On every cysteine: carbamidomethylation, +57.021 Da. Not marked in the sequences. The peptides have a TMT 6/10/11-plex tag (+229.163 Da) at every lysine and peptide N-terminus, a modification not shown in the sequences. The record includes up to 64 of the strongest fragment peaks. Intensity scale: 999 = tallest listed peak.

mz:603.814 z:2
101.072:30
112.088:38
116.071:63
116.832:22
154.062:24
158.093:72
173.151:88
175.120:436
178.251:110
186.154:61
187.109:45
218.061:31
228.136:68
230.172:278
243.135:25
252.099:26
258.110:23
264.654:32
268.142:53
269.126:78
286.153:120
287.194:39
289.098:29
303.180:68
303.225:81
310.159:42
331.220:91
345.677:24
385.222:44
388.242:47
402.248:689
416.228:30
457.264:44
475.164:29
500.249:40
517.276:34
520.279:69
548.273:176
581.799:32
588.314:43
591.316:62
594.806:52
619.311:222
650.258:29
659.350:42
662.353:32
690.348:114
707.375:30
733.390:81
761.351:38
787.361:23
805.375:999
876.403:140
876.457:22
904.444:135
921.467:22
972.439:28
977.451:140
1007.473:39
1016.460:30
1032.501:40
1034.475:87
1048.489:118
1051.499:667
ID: TGCAADVQR
Assignment confidence: 99%
Other possibilities: n/a
Modified residues: only the fixed ones
Molecular formula: C45[13C]4H84N15[15N]O17S
Monoisotopic mass: 1205.6026 Da
Explained intensity: 67%
Bonds covered: 8 of 8
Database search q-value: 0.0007
Protein: Citryl-CoA lyase (Dhaf_3086, B8G048)
Position in protein: 95-103
Measured neutral mass: 1205.613 Da
Order not fixed by the main ion series: none
Matched peaks: 175.120 -> y1, 303.180 -> y2, 402.248 -> y3, 517.276 -> y4, 588.314 -> y5, 659.350 -> y6, 876.403 -> y8, 331.220 -> b1, 388.242 -> b2, 548.273 -> b3, 619.311 -> b4, 690.348 -> b5, 805.375 -> b6, 904.444 -> b7, 1032.501 -> b8, 158.093 -> y1-NH3, 286.153 -> y2-NH3, 385.222 -> y3-NH3, 500.249 -> y4-NH3, 787.361 -> b6-H2O, 303.225 -> a1, 520.279 -> a3, 591.316 -> a4, 662.353 -> a5, 594.806 -> precursor-H2O++, 218.061 -> internal-GC, 228.136 -> internal-VQ, 258.110 -> internal-AAD, 289.098 -> internal-GCA, 101.072 -> immonium Q, 112.088 -> immonium R-NH3, 230.172 -> tag ion

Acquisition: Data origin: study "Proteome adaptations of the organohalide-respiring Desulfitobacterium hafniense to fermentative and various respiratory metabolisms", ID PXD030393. Source organism: Desulfitobacterium hafniense DCB-2. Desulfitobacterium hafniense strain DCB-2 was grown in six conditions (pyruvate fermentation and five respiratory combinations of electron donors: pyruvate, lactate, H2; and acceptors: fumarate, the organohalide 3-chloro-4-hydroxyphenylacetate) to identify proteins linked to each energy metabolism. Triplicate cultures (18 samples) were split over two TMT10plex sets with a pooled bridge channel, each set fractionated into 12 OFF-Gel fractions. Protein cleavage by trypsin. MS/MS on Orbitrap Fusion Lumos, fragmentation by HCD.